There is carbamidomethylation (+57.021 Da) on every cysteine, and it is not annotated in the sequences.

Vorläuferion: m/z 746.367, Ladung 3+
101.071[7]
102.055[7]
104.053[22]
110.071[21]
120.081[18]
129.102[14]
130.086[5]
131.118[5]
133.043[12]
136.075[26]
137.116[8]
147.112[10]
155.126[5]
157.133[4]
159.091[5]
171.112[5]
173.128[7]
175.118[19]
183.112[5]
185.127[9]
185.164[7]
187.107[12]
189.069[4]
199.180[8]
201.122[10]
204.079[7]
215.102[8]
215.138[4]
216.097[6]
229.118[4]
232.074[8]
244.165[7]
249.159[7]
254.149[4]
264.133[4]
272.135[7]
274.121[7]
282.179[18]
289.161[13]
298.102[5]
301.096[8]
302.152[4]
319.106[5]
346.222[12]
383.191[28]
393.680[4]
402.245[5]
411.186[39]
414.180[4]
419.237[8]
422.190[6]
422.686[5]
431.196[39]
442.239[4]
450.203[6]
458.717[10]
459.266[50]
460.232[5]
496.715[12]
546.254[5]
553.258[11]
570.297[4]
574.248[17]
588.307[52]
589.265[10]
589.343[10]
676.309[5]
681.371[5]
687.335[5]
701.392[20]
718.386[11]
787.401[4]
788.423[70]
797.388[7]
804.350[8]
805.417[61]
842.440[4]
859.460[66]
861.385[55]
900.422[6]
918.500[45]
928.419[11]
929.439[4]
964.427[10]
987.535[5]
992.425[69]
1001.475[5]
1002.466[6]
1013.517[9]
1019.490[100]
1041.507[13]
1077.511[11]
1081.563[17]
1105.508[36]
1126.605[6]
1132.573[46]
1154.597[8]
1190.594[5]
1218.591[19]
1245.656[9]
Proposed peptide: M(+15.99)RGVESQGMLLCASIEGINR
Conf.: secure, 99%
Mods: oxidation on M1
Formula: C90H157N29O31S3
Calculated monoisotopic mass: 2236.0762 Da
Order not fixed by the main ion series: M1-V4, E5-S6, Q7-G8
Labelled peaks:
m/z 1019.490: y9
m/z 788.423: y7
m/z 992.425: b9
m/z 859.460: y8
m/z 861.385: b8
m/z 588.307: y5
m/z 459.266: y4
m/z 1132.573: y10
m/z 431.196: b8(2+)
m/z 1105.508: b10
m/z 104.053: imm. M
m/z 701.392: y6
m/z 1218.591: b11
m/z 175.118: y1
m/z 289.161: y2
m/z 1041.507: b10-CH4SO
m/z 133.043: imm. C(cam)
m/z 496.715: b9(2+)
m/z 1077.511: a10
m/z 553.258: b10(2+)
m/z 964.427: a9
m/z 201.122: internal SI
m/z 1245.656: y11
m/z 301.096: internal CAS-H2O
m/z 1154.597: b11-CH4SO
m/z 232.074: internal CA
m/z 274.121: internal LC
m/z 272.135: y2-NH3
m/z 173.128: internal SI-CO
m/z 797.388: b8-CH4SO
m/z 204.079: internal CA-CO
m/z 102.055: imm. E
m/z 101.071: imm. Q
m/z 1002.466: y9-NH3
m/z 422.190: b8-H2O(2+)
m/z 216.097: internal SQ
m/z 460.232: b4
m/z 183.112: internal SI-H2O
m/z 319.106: internal CAS
m/z 1190.594: a11
m/z 402.245: y3
m/z 422.686: b8-NH3(2+)
m/z 1001.475: y9-H2O
m/z 171.112: internal GI
m/z 676.309: b6
m/z 442.239: y4-NH3
m/z 393.680: b7-H2O(2+)
m/z 842.440: y8-NH3
m/z 229.118: internal VE
m/z 302.152: internal GML
m/z 570.297: y5-H2O
m/z 189.069: internal GM

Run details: The specimen is from Homo sapiens. The sample: strain: HEK293; material: cells; extract: total proteome; method: SILAC labelling; fraction: 09. Protease for the digest: trypsin. Ions fragmented via HCD.